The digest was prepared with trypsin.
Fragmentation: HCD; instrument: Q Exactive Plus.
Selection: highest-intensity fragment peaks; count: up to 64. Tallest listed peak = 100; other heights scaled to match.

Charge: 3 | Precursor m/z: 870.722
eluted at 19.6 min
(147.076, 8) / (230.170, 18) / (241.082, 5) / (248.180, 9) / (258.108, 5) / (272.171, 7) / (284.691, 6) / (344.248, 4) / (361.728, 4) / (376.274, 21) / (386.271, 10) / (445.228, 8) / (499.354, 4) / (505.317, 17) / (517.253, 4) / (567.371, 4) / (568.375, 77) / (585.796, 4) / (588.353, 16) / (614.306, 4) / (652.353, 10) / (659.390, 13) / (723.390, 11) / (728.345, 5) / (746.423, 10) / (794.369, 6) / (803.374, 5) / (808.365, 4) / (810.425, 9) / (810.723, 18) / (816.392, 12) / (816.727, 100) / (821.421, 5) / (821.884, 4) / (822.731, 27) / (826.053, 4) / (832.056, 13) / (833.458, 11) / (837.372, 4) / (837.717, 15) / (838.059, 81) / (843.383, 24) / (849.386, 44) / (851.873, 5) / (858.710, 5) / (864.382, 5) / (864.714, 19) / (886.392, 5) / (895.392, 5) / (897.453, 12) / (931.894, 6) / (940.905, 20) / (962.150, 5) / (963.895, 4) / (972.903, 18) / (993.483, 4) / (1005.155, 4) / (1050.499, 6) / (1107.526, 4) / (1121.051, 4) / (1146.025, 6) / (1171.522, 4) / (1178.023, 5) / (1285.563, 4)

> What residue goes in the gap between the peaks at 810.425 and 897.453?
The gap comes to 87.028. The residue that fits is serine (S), residue mass 87.032.

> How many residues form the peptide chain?
It has 22 residues.

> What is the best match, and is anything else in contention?
(tmt)-RLS(ph)PGSGSC(cam)GGGGGGC(cam)SSAM(ox)EK(tmt) [0.98]

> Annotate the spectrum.
838.059 is precursor-98^3; 568.375 is b3-98; 849.386 is precursor-64^3; 376.274 is y1; 940.905 is y19-64^2; 864.714 is precursor-18^3; 230.170 is whole tag; 972.903 is y19^2; 505.317 is y2; 588.353 is y3-64; 659.390 is y4-64; 897.453 is y6; 723.390 is y4; 833.458 is y6-64; 652.353 is y3; 746.423 is y5-64; 386.271 is b1; 810.425 is y5; 445.228 is b6-18^2; 284.691 is b3-98^2; 1050.499 is y8-64; 895.392 is b18-98^2; 851.873 is b17-98^2; 728.345 is b15-98^2; 1107.526 is y9-64; 808.365 is b16-98^2; 963.895 is y19-18^2; 585.796 is b10-98^2; 517.253 is b8-18^2; 1171.522 is y9; 1285.563 is y11; 993.483 is y7-64; 361.728 is b5-98^2; 499.354 is b2; 614.306 is b11-98^2

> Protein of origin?
Si:ch211-214j24.10 (si:ch211-214j24.10, Q5RHZ5), residues 40 to 61.